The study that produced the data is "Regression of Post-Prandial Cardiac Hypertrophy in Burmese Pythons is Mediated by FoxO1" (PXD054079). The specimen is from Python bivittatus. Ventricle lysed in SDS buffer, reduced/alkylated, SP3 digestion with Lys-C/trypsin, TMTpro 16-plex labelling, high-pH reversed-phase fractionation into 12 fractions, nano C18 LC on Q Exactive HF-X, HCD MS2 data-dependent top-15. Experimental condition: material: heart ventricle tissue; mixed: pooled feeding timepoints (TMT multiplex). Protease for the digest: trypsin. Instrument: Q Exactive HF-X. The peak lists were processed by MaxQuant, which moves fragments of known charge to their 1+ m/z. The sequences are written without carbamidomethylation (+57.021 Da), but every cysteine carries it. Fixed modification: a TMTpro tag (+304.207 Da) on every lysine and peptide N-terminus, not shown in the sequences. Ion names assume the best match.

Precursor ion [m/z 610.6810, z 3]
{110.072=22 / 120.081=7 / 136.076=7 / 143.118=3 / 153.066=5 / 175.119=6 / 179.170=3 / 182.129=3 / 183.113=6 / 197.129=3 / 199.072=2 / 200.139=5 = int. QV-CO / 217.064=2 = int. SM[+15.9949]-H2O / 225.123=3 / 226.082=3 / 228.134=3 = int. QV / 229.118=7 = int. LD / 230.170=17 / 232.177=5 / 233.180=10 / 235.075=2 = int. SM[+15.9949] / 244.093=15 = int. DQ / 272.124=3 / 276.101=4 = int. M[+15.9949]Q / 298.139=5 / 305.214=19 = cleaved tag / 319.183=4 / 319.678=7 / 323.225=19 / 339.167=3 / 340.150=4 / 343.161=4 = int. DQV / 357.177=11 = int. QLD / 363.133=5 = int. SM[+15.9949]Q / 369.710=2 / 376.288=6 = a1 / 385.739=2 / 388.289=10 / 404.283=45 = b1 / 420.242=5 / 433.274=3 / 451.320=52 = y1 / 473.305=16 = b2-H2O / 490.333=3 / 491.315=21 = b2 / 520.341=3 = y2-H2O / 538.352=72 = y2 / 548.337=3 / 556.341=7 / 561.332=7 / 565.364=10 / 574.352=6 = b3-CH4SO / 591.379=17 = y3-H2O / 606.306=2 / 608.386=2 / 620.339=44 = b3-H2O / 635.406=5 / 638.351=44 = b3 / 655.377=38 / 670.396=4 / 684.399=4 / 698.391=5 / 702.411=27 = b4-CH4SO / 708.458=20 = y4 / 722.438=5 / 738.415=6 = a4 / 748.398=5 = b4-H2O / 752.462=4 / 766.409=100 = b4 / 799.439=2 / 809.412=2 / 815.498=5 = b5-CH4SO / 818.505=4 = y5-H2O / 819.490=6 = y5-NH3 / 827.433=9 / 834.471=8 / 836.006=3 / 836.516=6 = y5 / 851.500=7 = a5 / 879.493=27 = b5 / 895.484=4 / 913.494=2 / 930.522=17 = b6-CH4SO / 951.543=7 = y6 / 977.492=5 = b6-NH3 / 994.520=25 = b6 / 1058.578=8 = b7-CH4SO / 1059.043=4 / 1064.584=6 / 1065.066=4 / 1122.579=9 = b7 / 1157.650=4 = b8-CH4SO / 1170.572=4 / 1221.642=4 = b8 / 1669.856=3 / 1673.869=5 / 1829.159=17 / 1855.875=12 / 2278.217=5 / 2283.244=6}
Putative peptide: VSM[+15.9949]QLDQVASK
Match probability: 99%
Error: -0.1 ppm | Explained intensity: 65% | Cleavages seen: 10 of 10 | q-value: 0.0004 | Organism: Python bivittatus | Neutral mass: 1829.021 Da